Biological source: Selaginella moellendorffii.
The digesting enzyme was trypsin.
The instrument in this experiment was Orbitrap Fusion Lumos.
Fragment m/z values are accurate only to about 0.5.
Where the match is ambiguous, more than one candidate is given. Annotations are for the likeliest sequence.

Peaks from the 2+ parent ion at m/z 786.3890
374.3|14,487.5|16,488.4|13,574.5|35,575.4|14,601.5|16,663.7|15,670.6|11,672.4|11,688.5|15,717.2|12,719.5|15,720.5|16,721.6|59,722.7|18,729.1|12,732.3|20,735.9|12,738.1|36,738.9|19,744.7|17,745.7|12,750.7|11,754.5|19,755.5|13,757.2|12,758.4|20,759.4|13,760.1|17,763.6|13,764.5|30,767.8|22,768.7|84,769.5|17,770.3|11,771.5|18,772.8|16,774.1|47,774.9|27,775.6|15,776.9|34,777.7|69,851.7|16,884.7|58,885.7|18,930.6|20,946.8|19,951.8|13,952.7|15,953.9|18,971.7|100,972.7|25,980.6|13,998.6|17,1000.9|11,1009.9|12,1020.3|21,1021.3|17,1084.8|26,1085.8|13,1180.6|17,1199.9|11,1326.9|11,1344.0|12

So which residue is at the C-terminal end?
Arginine (R)

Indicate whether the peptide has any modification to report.
No, nothing to report.

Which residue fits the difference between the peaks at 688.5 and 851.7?
That is a gap of 163.2, so it matches tyrosine (Y) (residue mass 163.1).

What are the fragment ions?
mz,ion
374.3,y(3)
487.5,y(4)
488.4,b(5)
574.5,y(5)
575.4,y(5)+i
601.5,b(6)
688.5,b(7)
721.6,y(6)
722.7,y(6)+i
777.7,precursor-H2O²⁺
851.7,b(8)
884.7,y(7)
885.7,y(7)+i
971.7,y(8)
972.7,y(8)+i
980.6,b(9)-H2O
998.6,b(9)
1084.8,y(9)
1085.8,y(9)+i
1180.6,b(11)-H2O
1326.9,b(12)

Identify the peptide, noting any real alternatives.
1. LDSGDLSYFSIQAR: 99%

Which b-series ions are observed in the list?
b5, b6, b7, b8, b9 and b12.

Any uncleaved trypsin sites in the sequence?
None present.

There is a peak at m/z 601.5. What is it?
m/z 601.5: b(6), the first 6 residues (LDSGDL), charge 1+.

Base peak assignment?
For m/z 971.7, the assignment is y(8): the last 8 residues (SYFSIQAR), charge 1+.